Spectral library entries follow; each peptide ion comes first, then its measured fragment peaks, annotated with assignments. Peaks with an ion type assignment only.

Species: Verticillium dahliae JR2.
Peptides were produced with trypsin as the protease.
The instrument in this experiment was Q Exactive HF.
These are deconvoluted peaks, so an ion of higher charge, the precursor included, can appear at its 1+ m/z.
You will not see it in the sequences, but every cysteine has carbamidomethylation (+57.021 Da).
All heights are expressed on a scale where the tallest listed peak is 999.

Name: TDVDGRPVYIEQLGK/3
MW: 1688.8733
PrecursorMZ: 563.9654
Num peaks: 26
129.102 562 y1-18
130.086 202 y1-17
136.076 172 immonium Y
147.113 330 y1
173.056 72 internal DG
186.123 188 y2-18
187.107 270 y2-17
189.087 668 a2
204.134 752 y2
215.103 76 internal DV
217.082 999 b2
240.098 53 internal EQ-18
243.134 65 internal IE
258.109 65 internal EQ
317.220 378 y3
427.268 75 y4-18
445.274 78 y4
574.317 287 y5
687.402 176 y6
850.457 73 y7
1046.581 243 y9
1242.676 184 y11-17
1259.711 757 y11
1374.739 865 y12
1473.807 933 y13
1588.831 440 y14
Probability: 99%

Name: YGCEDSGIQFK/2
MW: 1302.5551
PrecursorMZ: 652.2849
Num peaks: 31
101.072 63 immonium Q
102.056 30 immonium E
120.081 129 immonium F
129.103 157 y1-18
130.087 128 y1-17
133.043 347 immonium C(cam)
136.076 999 immonium Y
147.113 165 y1
193.098 77 a2
218.060 107 internal GC
221.092 137 b2
262.086 65 internal CE-28
276.132 29 internal QF
290.080 93 internal CE
294.181 279 y2
347.103 28 internal GCE
353.127 61 a3
373.171 30 internal DSGI
381.123 197 b3
404.227 135 y3-18
405.110 85 internal CED
405.214 191 y3-17
422.240 231 y3
592.344 118 y5
679.377 303 y6
777.371 130 y7-17
794.408 516 y7
905.433 157 y8-18
923.448 402 y8
1083.484 99 y9
1140.498 441 y10
Probability: 99%

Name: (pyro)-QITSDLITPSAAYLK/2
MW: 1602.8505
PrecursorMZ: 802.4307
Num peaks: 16
147.112 48 y1
260.196 51 y2
286.103 320 internal TSD-18
298.174 40 a3
304.113 415 internal TSD
326.170 999 b3
395.191 69 b4-18
423.260 93 y3
490.229 92 internal PSAAY
494.296 72 y4
510.219 305 b5-18
528.228 526 b5
641.314 216 b6
749.416 665 y7
850.465 860 y8
963.554 366 y9
Probability: 99%

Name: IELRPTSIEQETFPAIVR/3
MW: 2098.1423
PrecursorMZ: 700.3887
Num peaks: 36
169.097 37 internal PA
175.119 174 y1
201.123 17 internal SI
215.139 88 a2
240.098 109 internal EQ-18
243.134 118 b2
257.161 19 y2-17
258.109 54 internal EQ
274.188 32 y2
278.184 67 y5^2
282.180 59 internal PAI
316.163 19 internal FPA
381.249 17 internal PAIV
387.269 18 y3
390.226 15 b7-18^2
399.230 21 b7^2
458.307 96 y4
512.317 87 b4
521.781 18 y9-18^2
538.336 33 y5-17
555.362 999 y5
702.428 254 y6
779.439 94 b7-18
797.452 341 b7
803.476 515 y7
882.541 195 a8
910.537 383 b8
914.505 37 y8-18
932.518 308 y8
1011.575 99 a9
1039.576 494 b9
1043.555 56 y9-17
1060.577 141 y9
1167.633 79 b10
1189.626 28 y10
1296.671 25 b11
Probability: 99%